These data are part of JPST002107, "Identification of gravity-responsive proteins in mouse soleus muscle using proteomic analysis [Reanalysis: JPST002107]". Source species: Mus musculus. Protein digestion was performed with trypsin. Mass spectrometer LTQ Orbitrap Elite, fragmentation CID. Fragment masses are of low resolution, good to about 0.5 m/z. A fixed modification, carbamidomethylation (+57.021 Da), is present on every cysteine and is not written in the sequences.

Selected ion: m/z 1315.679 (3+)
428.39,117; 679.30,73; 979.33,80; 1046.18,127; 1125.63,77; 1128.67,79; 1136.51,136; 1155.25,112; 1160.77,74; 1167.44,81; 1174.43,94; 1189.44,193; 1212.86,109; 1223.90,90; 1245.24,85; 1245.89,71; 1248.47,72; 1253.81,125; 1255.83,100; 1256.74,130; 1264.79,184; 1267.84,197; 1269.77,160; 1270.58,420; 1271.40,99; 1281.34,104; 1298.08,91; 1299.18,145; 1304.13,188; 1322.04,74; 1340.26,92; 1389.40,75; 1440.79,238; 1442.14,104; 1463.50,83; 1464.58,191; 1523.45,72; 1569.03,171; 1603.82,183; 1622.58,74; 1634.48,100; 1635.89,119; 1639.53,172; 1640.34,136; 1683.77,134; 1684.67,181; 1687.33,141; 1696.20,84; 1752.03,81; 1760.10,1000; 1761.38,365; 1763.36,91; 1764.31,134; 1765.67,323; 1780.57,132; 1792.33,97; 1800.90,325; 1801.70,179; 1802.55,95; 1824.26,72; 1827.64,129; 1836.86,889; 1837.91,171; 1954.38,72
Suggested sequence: HHAAYVNNLNATEEKYHEALAKGDVTTQVALQPALK - 0.90
Bond coverage: 9 of 35 | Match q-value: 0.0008 | Organism: Mus musculus | Measured neutral mass: 3944.015 Da | Order not fixed by the main ion series: H1-A3, A4-Y5, N7-L9, N10-E13, E14-E18, A19-A21, G23-Q32, P33-K36
Peak assignments: y4 428.39 | b6 679.30 | b21^2+ 1189.44 | y23^2+ 1255.83 | y14 1440.79 | y27^2+ 1463.50 | y15 1569.03 | y31^2+ 1683.77 | y33^2+ 1800.90 | y18 1824.26